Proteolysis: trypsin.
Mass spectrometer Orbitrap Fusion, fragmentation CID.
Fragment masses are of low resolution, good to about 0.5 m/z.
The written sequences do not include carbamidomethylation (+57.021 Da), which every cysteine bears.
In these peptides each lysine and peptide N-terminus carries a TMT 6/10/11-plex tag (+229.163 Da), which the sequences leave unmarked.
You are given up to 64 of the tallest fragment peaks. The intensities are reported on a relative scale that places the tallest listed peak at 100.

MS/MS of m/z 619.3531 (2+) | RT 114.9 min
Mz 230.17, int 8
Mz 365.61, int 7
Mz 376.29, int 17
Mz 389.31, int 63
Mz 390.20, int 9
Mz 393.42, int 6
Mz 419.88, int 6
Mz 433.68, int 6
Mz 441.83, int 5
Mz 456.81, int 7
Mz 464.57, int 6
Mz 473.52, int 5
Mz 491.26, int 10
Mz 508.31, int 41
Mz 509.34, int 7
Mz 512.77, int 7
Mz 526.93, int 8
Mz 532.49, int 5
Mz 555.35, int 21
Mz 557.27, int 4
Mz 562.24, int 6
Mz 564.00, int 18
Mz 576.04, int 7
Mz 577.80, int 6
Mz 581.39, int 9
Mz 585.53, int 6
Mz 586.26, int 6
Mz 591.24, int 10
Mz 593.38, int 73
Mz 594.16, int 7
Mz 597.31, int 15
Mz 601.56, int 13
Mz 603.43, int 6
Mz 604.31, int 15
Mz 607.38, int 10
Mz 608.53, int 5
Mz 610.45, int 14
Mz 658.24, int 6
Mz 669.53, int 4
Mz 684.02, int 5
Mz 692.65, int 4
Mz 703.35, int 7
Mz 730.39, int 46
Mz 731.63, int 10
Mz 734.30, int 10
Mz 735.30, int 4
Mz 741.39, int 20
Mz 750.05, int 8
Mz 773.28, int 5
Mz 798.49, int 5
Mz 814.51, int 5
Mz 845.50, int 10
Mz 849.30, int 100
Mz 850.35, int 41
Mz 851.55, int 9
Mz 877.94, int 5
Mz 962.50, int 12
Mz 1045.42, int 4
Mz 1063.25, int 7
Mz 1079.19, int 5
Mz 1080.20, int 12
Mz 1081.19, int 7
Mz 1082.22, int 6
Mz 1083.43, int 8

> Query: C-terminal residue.
Arginine, symbol R.

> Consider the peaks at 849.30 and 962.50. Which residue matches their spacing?
The match is leucine or isoleucine (L/I): gap 113.20, residue mass 113.08.

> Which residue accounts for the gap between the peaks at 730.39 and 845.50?
Subtraction gives 115.11, which matches the residue mass of aspartate (D) (115.03).

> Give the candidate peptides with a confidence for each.
YDLLDLTR, probability 0.98

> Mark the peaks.
389.31  y3
390.20  y3 M+1
508.31  b2
509.34  b2 M+1
593.38  a3
603.43  b3-H2O
610.45  prec-H2O(2+)
730.39  y6
734.30  b4
735.30  b4 M+1
845.50  y7
849.30  b5
850.35  b5 M+1
962.50  b6
1045.42  b7-H2O

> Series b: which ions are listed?
b2, b4, b5 and b6.

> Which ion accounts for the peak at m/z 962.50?
For m/z 962.50, the assignment is b6: the first 6 residues (YDLLDL), charge 1+.